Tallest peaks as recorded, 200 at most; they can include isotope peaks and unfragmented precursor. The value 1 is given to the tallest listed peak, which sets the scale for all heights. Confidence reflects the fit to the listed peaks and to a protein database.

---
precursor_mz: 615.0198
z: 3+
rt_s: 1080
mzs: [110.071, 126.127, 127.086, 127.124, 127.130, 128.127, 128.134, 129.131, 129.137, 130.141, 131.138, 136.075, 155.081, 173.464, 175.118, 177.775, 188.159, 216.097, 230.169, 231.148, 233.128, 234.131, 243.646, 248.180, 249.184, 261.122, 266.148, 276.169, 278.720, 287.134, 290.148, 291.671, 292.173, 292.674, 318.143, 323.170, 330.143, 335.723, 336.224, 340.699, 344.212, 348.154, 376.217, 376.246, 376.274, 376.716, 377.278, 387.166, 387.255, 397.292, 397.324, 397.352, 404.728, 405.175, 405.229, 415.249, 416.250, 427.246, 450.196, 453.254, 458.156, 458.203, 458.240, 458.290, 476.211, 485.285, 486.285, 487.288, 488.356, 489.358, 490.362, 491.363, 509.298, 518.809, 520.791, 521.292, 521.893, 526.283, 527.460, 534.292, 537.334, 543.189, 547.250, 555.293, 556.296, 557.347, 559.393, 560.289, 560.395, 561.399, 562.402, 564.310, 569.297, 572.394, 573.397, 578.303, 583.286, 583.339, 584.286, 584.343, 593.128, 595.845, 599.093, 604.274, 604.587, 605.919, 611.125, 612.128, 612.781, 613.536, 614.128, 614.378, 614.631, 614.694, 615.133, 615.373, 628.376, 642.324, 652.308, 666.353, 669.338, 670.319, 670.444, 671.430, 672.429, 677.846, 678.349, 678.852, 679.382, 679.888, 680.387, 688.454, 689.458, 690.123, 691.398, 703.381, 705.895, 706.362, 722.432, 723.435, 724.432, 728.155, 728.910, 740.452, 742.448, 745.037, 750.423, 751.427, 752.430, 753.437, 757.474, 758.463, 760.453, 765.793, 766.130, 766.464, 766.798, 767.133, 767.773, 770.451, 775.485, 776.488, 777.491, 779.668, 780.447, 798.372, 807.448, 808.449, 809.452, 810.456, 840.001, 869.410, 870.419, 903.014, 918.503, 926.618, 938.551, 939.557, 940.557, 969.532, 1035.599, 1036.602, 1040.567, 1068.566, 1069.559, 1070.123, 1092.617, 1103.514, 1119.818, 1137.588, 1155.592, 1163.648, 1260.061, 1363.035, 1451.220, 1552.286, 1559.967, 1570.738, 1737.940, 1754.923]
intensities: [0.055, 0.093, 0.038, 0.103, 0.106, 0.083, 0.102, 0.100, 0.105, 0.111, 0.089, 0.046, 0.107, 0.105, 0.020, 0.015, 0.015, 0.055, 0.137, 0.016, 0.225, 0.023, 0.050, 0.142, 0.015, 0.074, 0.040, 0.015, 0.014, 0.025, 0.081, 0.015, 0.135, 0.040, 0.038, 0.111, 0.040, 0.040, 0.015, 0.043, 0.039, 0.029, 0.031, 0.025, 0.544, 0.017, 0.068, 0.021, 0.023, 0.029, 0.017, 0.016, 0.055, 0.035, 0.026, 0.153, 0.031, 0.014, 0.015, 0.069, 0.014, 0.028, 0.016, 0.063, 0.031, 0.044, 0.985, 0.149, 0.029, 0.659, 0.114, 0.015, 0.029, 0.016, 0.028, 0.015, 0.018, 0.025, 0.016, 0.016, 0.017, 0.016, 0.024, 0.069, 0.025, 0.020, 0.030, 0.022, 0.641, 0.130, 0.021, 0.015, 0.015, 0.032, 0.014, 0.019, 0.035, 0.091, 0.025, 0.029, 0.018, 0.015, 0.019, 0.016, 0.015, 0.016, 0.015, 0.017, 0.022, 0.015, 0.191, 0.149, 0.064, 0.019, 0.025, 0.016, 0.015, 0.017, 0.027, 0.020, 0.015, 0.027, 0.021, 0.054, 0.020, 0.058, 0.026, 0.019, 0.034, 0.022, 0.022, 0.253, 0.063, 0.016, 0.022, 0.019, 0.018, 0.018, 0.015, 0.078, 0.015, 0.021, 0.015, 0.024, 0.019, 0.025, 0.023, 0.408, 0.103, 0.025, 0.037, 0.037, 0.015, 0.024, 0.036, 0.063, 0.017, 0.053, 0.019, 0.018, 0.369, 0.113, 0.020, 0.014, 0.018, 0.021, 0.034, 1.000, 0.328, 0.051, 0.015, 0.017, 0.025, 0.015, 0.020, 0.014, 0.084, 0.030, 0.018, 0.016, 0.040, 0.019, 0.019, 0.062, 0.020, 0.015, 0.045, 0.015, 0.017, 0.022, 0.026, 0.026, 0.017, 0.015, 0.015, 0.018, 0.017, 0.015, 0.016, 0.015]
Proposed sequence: [+229.1629]-NAAPPAGPYSQAIK[+229.1629] 99%
Chemical formula: C78[13C]8H137N19[15N]2O23
Calculated mass: 1842.0405 Da
Precursor error: -1.6 ppm
Explained intensity: 73%
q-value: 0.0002
Protein's organism: Chaetomium thermophilum
Order taken from the database: none
Peak annotations: 126.127 reporter | 127.086 internal GP-CO | 127.124 reporter | 127.130 reporter | 128.127 reporter | 128.134 reporter | 129.131 reporter | 129.137 reporter | 130.141 reporter | 131.138 reporter | 136.075 immonium Y | 155.081 internal GP | 216.097 internal SQ | 230.169 cleaved tag | 233.128 internal PY-CO | 234.131 internal PY-CO isotope | 261.122 internal PY | 266.148 internal APP | 287.134 internal SQA | 318.143 internal GPY | 323.170 internal PPAG | 330.143 internal PYS-H2O | 344.212 b1 | 348.154 internal PYS | 376.274 y1 | 377.278 y1 isotope | 387.255 a2 | 405.175 internal GPYS | 415.249 b2 | 416.250 b2 isotope | 450.196 internal YSQA | 458.290 a3 | 476.211 internal PYSQ | 486.285 b3 | 487.288 b3 isotope | 489.358 y2 | 490.362 y2 isotope | 491.363 y2 2nd isotope | 509.298 y7-H2O(2+) | 547.250 internal PYSQA | 560.395 y3 | 561.399 y3 isotope | 562.402 y3 2nd isotope | 583.286 internal PPAGPY | 583.339 b4 | 584.286 internal PPAGPY isotope | 584.343 b4 isotope | 670.444 y4-H2O | 671.430 y4-NH3 | 672.429 y4-NH3 isotope | 679.382 y11(2+) | 679.888 y11(2+) isotope | 680.387 y11(2+) 2nd isotope | 688.454 y4 | 689.458 y4 isotope | 705.895 y12-H2O(2+) | 723.435 a6 | 724.432 a6 isotope | 750.423 y13(2+) | 751.427 b6 | 752.430 b6 isotope | 753.437 b6 2nd isotope | 757.474 y5-H2O | 758.463 y5-NH3 | 775.485 y5 | 776.488 y5 isotope | 777.491 y5 2nd isotope | 808.449 b7 | 809.452 b7 isotope | 810.456 b7 2nd isotope | 938.551 y6 | 939.557 y6 isotope | 940.557 y6 2nd isotope | 1035.599 y7 | 1036.602 y7 isotope | 1040.567 a9 | 1068.566 b9 | 1092.617 y8 | 1137.588 b10-H2O | 1155.592 b10 | 1163.648 y9

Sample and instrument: Source organism: Thermochaetoides thermophila. Recorded for this sample: strain: CGMCC 3.17990; material: mycelium; medium: CCM medium; time: 3 days growth; temperature: 30, 50 and 55 °C mixed in one TMT set; fraction: 14. Protease used: trypsin. Fragmentation: HCD; instrument: Q Exactive Plus.